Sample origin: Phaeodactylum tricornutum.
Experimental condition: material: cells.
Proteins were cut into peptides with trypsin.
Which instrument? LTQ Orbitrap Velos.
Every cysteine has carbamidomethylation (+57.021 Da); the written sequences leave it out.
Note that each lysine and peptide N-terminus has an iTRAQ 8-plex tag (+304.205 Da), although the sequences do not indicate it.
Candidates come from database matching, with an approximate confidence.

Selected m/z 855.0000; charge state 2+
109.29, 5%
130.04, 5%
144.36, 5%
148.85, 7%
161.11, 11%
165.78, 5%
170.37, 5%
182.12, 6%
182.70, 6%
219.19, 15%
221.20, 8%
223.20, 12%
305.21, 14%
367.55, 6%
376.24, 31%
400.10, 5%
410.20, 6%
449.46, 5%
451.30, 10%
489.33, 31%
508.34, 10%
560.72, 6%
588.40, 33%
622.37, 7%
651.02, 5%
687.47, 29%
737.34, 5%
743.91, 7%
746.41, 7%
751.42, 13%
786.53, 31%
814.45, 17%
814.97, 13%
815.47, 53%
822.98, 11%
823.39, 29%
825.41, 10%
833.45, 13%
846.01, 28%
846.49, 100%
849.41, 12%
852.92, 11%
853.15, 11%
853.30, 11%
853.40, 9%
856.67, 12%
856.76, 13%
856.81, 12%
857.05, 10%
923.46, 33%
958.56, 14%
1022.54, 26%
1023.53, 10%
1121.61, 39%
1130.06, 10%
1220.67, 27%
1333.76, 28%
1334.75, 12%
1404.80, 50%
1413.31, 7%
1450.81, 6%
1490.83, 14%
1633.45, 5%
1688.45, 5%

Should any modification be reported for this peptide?
No modifications to list.

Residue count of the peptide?
11 residues long.

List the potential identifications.
AIVVVGDENGK
ID confidence: very strong, 99%

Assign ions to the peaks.
  846.49 parent-17(2+)
  1121.61 y8
  588.40 b3
  923.46 y6
  786.53 b5
  489.33 b2
  376.24 b1
  687.47 b4
  1333.76 y10
  846.01 parent-18(2+)
  1220.67 y9
  1022.54 y7
  751.42 y4
  849.41 y5-17
  508.34 y2
  622.37 y3

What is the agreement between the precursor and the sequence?
Error -7.4 ppm vs. calculated m/z 855.0063.

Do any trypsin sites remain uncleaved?
No missed cleavages.